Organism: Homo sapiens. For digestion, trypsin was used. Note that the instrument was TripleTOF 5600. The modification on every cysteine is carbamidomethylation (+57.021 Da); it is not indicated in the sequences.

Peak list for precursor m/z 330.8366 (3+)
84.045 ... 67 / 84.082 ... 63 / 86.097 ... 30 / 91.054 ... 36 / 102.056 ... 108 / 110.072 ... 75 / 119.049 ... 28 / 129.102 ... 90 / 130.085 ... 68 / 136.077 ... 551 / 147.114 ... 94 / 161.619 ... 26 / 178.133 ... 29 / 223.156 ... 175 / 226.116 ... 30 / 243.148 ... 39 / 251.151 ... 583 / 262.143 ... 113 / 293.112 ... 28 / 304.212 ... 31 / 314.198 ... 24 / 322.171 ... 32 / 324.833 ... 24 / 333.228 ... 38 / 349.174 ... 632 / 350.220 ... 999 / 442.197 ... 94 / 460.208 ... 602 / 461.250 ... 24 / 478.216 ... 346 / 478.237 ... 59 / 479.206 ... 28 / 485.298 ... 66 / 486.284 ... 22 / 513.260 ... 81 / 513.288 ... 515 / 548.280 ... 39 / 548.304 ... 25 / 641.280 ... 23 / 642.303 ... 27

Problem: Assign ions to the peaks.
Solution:
imm(E-H2O): 84.045
imm(K-NH3): 84.082
imm(L/I): 86.097
imm(E): 102.056
imm(H): 110.072
y1-H2O: 129.102
y1-NH3: 130.085
imm(Y): 136.077
y1: 147.114
a2: 223.156
b2: 251.151
y2: 262.143
parent-H2O+++: 324.833
y3: 349.174
b3: 350.220
y4-H2O: 460.208
y4: 478.216
b4: 513.288
y5: 641.280

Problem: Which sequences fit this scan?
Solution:
  HLVYESDK 0.99

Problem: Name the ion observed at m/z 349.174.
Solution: m/z 349.174 represents y3, namely the last 3 residues (SDK), charge 1+.